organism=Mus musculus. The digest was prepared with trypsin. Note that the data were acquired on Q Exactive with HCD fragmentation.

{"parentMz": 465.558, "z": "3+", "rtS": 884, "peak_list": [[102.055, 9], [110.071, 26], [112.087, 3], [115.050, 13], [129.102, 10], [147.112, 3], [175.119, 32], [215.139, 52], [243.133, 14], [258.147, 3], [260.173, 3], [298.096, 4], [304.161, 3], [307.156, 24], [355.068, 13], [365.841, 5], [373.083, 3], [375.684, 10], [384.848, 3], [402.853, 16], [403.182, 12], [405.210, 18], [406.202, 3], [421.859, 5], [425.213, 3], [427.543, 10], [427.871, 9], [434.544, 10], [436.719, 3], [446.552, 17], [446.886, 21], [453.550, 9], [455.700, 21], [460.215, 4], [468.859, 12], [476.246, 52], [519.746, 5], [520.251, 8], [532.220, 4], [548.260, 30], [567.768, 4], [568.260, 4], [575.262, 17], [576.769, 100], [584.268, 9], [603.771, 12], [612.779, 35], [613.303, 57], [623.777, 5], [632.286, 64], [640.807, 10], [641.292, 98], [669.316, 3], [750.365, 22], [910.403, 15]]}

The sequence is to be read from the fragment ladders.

Precursor: m/z 465.558; charge: 3+; neutral mass: 1393.652 Da.

Stepping through the y ions from the C-terminus, beginning from water plus a proton (19.018):
y1 175.119: +156.101 = R
y2 304.161: +129.042 = E
y3 405.210: +101.049 = T
y4 476.246: +71.036 = A
y5 613.303: +137.057 = H
y6 750.365: +137.062 = H
y7 910.403: +160.038 = C(+57.02)
What remains between the final y ion and the whole peptide (MH+)? 484.26 = a gap of unknown composition

Partial sequence: [gap 484.26]C[Carbamidomethyl]HHATER.

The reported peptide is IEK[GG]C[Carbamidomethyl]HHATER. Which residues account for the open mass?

- IEK[GG]: calculated 484.265, observed 484.26
Whole peptide: calculated 1393.652 Da, measured 1393.652.

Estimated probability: 99%
Ions assigned: y1 at 175.12, y2 at 304.16, y3 at 405.21, y4 at 476.25, y5 at 613.30, y5 2+ at 307.16, y6 at 750.37, y6 2+ at 375.68, y7 at 910.40, y7 2+ at 455.70, y8 2+ at 576.77, y8 3+ at 384.85, y9 2+ at 641.29, b2 at 243.13, b6 2+ at 460.22, y8-H2O 2+ at 567.77, y8-NH3 2+ at 568.26, y9-H2O 2+ at 632.29, a2 at 215.14, internal-C[Carbamidomethyl]H at 298.10, internal-EK[GG]C[Carbamidomethyl] at 532.22, immonium E at 102.06, immonium H at 110.07, immonium R-NH3 at 112.09